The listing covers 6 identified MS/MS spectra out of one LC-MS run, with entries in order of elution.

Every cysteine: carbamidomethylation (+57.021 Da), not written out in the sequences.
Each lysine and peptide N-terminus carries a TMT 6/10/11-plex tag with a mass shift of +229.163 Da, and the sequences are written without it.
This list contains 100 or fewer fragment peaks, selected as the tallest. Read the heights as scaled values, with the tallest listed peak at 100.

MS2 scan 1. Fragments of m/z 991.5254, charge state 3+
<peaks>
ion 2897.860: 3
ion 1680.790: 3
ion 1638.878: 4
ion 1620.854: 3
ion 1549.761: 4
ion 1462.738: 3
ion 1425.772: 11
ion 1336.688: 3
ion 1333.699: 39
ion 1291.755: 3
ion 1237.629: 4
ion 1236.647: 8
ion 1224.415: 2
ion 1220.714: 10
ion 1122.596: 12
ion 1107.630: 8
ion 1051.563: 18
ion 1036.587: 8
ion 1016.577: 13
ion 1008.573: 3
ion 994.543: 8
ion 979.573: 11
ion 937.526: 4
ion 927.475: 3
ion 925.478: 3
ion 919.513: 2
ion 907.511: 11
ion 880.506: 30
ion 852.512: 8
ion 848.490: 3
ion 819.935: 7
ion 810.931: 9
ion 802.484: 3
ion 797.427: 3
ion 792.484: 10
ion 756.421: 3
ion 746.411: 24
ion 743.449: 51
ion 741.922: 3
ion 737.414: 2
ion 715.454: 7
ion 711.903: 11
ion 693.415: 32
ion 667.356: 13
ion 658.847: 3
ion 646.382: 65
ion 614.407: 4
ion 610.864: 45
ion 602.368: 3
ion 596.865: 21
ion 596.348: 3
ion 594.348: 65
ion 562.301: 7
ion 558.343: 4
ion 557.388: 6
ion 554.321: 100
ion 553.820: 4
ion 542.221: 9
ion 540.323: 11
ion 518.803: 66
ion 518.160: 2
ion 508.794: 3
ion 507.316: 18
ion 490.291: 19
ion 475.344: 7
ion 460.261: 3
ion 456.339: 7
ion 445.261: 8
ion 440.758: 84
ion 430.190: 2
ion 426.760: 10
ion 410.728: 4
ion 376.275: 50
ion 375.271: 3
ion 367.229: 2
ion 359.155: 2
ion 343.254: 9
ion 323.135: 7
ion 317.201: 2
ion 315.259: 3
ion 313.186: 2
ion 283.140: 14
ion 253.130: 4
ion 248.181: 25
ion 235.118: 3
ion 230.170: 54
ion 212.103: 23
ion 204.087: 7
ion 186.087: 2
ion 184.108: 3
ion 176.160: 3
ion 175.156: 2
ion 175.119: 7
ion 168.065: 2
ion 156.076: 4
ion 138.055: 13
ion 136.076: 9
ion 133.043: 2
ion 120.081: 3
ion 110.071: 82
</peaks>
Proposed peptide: LLTGEHVGALAMSEPNAGSDVVSMK picked at isotope +1
Confidence: 0.99
Share of listed intensity explained: 81%
Identified fragments: 376.275: y1; 507.316: y2; 594.348: y3; 693.415: y4; 792.484: y5; 907.511: y6; 994.543: y7; 1051.563: y8; 1122.596: y9; 1236.647: y10; 1333.699: y11; 667.356: y11++; 1462.738: y12; 1549.761: y13; 343.254: b1; 456.339: b2; 557.388: b3; 614.407: b4; 743.449: b5; 880.506: b6; 440.758: b6++; 979.573: b7; 490.291: b7++; 1036.587: b8; 518.803: b8++; 1107.630: b9; 554.321: b9++; 1220.714: b10; 610.864: b10++; 1291.755: b11; 646.382: b11++; 711.903: b12++; 1638.878: b14; 819.935: b14++; 925.478: b16++; 746.411: b13-H2O++; 1620.854: b14-H2O; 810.931: b14-H2O++; 315.259: a1; 715.454: a5; 852.512: a6; 184.108: internal PN-CO; 186.087: internal NA; 212.103: internal PN; 283.140: internal PNA; 313.186: internal GALA; 359.155: internal GSDV; 542.221: internal PNAGSD; 110.071: immonium H; 230.170: cleaved tag

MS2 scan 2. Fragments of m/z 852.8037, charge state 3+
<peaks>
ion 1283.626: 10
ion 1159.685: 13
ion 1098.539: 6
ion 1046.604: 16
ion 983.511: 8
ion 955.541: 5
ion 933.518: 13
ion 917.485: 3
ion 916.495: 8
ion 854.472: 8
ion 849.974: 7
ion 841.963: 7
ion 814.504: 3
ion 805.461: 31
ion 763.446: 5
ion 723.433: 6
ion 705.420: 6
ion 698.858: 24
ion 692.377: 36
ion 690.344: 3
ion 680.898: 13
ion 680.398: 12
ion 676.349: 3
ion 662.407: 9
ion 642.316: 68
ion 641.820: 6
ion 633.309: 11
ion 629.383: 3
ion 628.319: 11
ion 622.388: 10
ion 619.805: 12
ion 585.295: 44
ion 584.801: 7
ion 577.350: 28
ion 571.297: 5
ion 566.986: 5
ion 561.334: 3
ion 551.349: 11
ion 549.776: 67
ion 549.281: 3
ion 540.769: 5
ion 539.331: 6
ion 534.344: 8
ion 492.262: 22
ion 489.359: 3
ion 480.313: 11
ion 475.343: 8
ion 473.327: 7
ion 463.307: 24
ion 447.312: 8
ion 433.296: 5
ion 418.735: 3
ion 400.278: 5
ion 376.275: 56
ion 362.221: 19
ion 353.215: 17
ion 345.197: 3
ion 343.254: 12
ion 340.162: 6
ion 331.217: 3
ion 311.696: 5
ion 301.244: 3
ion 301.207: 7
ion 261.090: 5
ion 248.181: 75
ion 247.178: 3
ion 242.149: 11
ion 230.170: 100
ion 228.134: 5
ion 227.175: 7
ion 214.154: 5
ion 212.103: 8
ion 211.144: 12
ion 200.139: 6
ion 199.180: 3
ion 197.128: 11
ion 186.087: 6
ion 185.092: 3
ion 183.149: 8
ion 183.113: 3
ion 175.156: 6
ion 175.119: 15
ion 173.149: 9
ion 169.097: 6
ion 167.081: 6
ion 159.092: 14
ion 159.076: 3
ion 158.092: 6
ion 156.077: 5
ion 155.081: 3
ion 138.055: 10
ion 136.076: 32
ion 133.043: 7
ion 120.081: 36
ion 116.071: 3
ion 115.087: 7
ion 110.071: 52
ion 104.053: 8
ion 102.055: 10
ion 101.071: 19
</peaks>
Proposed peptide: IHAATMEN(deam)ANILLQIDNSK picked at isotope +1
Confidence: 0.90
Share of listed intensity explained: 64%
Identified fragments: 376.275: y1; 463.307: y2; 577.350: y3; 692.377: y4; 805.461: y5; 933.518: y6; 1046.604: y7; 1159.685: y8; 343.254: b1; 480.313: b2; 551.349: b3; 622.388: b4; 311.696: b4++; 723.433: b5; 362.221: b5++; 854.472: b6; 983.511: b7; 492.262: b7++; 1098.539: b8; 549.776: b8++; 585.295: b9++; 1283.626: b10; 642.316: b10++; 698.858: b11++; 916.495: y6-NH3; 705.420: b5-H2O; 353.215: b5-H2O++; 418.735: b6-H2O++; 540.769: b8-H2O++; 633.309: b10-H2O++; 690.344: b11-NH3++; 158.092: internal AN-CO; 186.087: internal AN; 199.180: internal IL-CO; 200.139: internal NI-CO; 214.154: internal LQ-CO; 227.175: internal IL; 228.134: internal NI; 242.149: internal LQ; 261.090: internal ME; 101.071: immonium Q; 102.055: immonium E; 104.053: immonium M; 110.071: immonium H; 230.170: cleaved tag

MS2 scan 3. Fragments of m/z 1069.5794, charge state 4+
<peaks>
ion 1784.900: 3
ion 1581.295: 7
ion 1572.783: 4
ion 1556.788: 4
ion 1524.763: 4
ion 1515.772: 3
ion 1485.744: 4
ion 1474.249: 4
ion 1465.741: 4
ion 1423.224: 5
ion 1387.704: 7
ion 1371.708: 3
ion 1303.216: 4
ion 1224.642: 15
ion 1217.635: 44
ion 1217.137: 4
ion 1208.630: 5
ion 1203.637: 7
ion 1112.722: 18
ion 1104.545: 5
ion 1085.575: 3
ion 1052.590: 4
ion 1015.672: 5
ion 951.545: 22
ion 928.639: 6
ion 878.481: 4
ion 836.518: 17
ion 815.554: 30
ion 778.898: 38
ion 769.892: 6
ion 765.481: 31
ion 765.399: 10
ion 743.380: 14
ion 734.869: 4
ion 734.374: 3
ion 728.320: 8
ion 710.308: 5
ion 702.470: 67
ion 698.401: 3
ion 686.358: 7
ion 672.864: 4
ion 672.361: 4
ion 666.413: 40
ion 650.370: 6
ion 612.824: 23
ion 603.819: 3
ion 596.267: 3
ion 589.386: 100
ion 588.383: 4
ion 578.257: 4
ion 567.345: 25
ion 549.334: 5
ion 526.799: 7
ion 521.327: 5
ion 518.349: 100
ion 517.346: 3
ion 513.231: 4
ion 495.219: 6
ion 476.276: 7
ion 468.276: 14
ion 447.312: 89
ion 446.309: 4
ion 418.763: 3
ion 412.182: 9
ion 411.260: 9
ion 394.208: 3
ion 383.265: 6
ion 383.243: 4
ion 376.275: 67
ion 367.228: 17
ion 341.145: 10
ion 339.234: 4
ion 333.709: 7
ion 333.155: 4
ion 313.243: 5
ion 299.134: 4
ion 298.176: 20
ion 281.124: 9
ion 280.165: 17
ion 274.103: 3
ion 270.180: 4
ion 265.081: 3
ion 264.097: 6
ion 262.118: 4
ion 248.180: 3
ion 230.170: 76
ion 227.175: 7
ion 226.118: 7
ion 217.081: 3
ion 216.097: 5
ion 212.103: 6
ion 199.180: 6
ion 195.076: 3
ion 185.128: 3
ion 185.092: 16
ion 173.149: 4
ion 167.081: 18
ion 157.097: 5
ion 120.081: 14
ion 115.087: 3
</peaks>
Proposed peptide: HTVVVADTGDFNAIDEYKPQDATTNPSLILAAAK picked at isotope +2
Confidence: 0.95
Other possibilities: HTVVVADTGDFNAIDEYKPQDATTN(deam)PSLILAAAK picked at isotope +1, 0.05
A deamidated peptide is hard to tell from a heavier isotope of the unmodified one.
Share of listed intensity explained: 90%
Identified fragments under the best match: 376.275: y1; 447.312: y2; 518.349: y3; 589.386: y4; 702.470: y5; 815.554: y6; 928.639: y7; 1015.672: y8; 1112.722: y9; 367.228: b1; 468.276: b2; 567.345: b3; 666.413: b4; 333.709: b4++; 765.481: b5; 383.243: b5++; 836.518: b6; 418.763: b6++; 951.545: b7; 476.276: b7++; 1052.590: b8; 526.799: b8++; 1224.642: b10; 612.824: b10++; 1371.708: b11; 686.358: b11++; 1485.744: b12; 743.380: b12++; 1556.788: b13; 778.898: b13++; 1784.900: b15; 1217.635: b18++; 1387.704: b21++; 1423.224: b22++; 1581.295: b25++; 549.334: b3-H2O; 603.819: b10-H2O++; 734.374: b12-H2O++; 734.869: b12-NH3++; 769.892: b13-H2O++; 1208.630: b18-H2O++; 1572.783: b25-NH3++; 339.234: a1; 157.097: internal PS-CO; 167.081: internal PS-H2O; 185.092: internal PS; 185.128: internal AI; 199.180: internal LI-CO; 212.103: internal NP; 216.097: internal TN; 217.081: internal DT; 226.118: internal PQ; 227.175: internal LI; 262.118: internal FN; 270.180: internal VVA; 274.103: internal DTG; 280.165: internal PSL-H2O; 281.124: internal NPS-H2O; 298.176: internal PSL; 299.134: internal NPS; 333.155: internal FNA; 341.145: internal PQD; 411.260: internal PSLI; 412.182: internal PQDA; 513.231: internal PQDAT; 521.327: internal YK; 650.370: internal EYK; 698.401: internal KPQD; 765.399: internal DEYK; 120.081: immonium F; 230.170: cleaved tag

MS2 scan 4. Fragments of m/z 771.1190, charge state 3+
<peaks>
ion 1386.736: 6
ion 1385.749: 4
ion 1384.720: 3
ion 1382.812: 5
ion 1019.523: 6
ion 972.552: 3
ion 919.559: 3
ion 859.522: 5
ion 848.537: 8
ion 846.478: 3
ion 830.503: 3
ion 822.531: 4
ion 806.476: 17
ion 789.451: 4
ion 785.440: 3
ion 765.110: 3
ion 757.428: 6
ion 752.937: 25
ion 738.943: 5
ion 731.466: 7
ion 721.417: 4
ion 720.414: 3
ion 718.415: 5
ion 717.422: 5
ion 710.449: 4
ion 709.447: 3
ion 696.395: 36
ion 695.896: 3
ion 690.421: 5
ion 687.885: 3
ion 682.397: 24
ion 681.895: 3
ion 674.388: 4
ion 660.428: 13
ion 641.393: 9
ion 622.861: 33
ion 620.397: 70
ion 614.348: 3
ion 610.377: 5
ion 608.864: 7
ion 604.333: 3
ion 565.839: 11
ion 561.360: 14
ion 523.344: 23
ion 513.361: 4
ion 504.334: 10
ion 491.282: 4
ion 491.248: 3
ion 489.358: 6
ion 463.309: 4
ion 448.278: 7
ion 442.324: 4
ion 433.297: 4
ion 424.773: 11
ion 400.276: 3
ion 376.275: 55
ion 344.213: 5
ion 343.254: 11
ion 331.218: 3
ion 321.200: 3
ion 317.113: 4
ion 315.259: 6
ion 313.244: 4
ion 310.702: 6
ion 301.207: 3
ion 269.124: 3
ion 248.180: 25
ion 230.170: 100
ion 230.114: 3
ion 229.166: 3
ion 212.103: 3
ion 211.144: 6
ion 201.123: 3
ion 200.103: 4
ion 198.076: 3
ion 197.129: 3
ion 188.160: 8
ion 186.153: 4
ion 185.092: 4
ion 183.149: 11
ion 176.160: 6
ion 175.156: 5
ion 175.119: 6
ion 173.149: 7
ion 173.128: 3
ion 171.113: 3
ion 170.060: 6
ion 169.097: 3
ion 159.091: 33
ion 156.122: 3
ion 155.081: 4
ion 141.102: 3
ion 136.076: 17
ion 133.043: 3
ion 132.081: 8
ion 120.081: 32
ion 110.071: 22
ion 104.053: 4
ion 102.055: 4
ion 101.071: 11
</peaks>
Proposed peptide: NFKPANNFLWPFK picked at isotope +1
Confidence: 0.99
Share of listed intensity explained: 52%
Identified fragments: 376.275: y1; 523.344: y2; 620.397: y3; 310.702: y3++; 806.476: y4; 919.559: y5; 344.213: b1; 491.282: b2; 848.537: b3; 424.773: b3++; 565.839: b6++; 622.861: b7++; 696.395: b8++; 752.937: b9++; 789.451: y4-NH3; 614.348: b7-NH3++; 687.885: b8-NH3++; 765.110: parent-NH3+++; 141.102: internal PA-CO; 169.097: internal PA; 120.081: immonium F; 159.091: immonium W; 230.170: cleaved tag

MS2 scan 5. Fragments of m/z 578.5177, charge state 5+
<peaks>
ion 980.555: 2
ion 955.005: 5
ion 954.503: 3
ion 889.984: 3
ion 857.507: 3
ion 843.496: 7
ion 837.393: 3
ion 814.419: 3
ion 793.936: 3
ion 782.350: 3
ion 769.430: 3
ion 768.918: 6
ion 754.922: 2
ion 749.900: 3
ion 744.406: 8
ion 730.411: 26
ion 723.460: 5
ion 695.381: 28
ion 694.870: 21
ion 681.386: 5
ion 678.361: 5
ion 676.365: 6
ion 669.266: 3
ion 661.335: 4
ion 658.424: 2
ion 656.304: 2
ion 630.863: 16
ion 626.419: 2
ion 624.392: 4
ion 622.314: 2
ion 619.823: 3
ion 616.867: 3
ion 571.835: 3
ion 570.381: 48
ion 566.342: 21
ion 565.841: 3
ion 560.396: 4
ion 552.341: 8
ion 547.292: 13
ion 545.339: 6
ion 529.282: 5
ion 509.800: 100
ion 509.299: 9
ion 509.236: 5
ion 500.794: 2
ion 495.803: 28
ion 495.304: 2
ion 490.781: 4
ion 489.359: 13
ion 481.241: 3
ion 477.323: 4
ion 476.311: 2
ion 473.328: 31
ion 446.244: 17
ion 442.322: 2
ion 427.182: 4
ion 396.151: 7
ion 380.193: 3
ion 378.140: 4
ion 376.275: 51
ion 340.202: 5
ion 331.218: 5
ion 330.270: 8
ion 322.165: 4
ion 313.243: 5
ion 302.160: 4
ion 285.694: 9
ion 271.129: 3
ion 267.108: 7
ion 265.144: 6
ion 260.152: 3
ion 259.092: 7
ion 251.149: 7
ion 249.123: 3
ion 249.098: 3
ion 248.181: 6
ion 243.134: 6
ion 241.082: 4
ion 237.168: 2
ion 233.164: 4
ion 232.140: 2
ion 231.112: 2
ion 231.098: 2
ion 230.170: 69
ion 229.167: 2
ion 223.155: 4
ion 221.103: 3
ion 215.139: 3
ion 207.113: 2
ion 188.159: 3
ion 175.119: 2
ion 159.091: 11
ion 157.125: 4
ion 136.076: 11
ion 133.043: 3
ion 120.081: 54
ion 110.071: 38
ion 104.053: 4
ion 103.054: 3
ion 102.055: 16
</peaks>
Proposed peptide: TDTNKIEEFLEEHLCPPK picked at isotope +1
Confidence: 0.99
Share of listed intensity explained: 71%
Identified fragments: 376.275: y1; 473.328: y2; 237.168: y2++; 570.381: y3; 285.694: y3++; 730.411: y4; 843.496: y5; 980.555: y6; 490.781: y6++; 619.823: y8++; 676.365: y9++; 749.900: y10++; 814.419: y11++; 331.218: b1; 446.244: b2; 547.292: b3; 661.335: b4; 509.800: b5++; 566.342: b6++; 630.863: b7++; 695.381: b8++; 768.918: b9++; 889.984: b11++; 954.503: b12++; 529.282: b3-H2O; 500.794: b5-H2O++; 215.139: internal IE-CO; 223.155: internal HL-CO; 231.098: internal EE-CO; 241.082: internal EE-H2O; 243.134: internal IE; 249.098: internal EH-H2O; 251.149: internal HL; 259.092: internal EE; 267.108: internal EH; 378.140: internal EEH-H2O; 380.193: internal EHL; 396.151: internal EEH; 509.236: internal LEEH; 102.055: immonium E; 110.071: immonium H; 120.081: immonium F; 133.043: immonium C(cam); 230.170: cleaved tag; 955.005: b12++ isotope

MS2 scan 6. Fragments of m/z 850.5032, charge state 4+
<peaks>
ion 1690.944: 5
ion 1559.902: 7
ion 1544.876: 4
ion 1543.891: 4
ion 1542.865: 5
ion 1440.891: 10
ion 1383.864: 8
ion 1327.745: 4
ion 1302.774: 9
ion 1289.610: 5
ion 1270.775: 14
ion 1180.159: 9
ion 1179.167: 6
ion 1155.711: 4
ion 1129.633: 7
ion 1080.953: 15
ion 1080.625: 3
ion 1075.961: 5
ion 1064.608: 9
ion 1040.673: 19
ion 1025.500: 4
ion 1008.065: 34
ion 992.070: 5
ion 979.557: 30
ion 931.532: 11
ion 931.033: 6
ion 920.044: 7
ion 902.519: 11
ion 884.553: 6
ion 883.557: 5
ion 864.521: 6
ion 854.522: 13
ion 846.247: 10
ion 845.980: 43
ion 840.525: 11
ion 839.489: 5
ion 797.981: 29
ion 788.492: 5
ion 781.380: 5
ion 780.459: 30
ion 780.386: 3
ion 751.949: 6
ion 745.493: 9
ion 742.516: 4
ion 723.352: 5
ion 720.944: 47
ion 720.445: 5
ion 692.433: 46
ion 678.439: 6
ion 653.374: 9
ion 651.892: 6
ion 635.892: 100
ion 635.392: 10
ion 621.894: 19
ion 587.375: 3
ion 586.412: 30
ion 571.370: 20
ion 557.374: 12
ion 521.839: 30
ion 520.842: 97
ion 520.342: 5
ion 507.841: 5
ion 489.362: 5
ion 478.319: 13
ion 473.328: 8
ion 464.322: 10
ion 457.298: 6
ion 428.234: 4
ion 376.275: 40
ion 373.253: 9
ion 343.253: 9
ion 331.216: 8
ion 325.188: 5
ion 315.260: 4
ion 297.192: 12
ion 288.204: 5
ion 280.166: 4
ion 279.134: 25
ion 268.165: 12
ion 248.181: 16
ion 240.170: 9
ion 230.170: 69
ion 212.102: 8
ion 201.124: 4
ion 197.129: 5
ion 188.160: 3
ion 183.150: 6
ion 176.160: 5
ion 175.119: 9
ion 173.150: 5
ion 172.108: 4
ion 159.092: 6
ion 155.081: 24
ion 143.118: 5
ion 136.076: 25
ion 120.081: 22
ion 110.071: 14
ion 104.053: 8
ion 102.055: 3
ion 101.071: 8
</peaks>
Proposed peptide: TGKPLSVELGPGIMGSIFDGIQRPLK picked at isotope +1
Confidence: 0.99
Share of listed intensity explained: 71%
Identified fragments: 376.275: y1; 489.362: y2; 586.412: y3; 742.516: y4; 1040.673: y7; 520.842: y7++; 1155.711: y8; 1302.774: y9; 651.892: y9++; 751.949: y11++; 1559.902: y12; 780.459: y12++; 1690.944: y13; 845.980: y13++; 902.519: y14++; 931.033: y15++; 979.557: y16++; 653.374: y16+++; 1008.065: y17++; 1064.608: y18++; 331.216: b1; 745.493: b3; 373.253: b3++; 478.319: b5++; 521.839: b6++; 571.370: b7++; 1270.775: b8; 635.892: b8++; 1383.864: b9; 692.433: b9++; 1440.891: b10; 720.944: b10++; 797.981: b12++; 854.522: b13++; 920.044: b14++; 992.070: b16++; 155.081: internal GP; 201.124: internal LS; 212.102: internal GPG; 268.165: internal LGP; 325.188: internal LGPG; 101.071: immonium Q; 102.055: immonium E; 104.053: immonium M; 120.081: immonium F; 230.170: cleaved tag; 931.532: y15++ isotope

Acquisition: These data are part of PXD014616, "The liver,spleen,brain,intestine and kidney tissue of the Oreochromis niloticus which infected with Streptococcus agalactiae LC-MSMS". The sample analysed here came from Oreochromis niloticus niloticus. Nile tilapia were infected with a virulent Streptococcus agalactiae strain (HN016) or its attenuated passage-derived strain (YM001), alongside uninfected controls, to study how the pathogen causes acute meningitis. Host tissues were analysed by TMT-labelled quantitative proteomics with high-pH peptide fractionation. Cleaved with trypsin. Tandem mass spectra were obtained on Q Exactive by means of HCD fragmentation.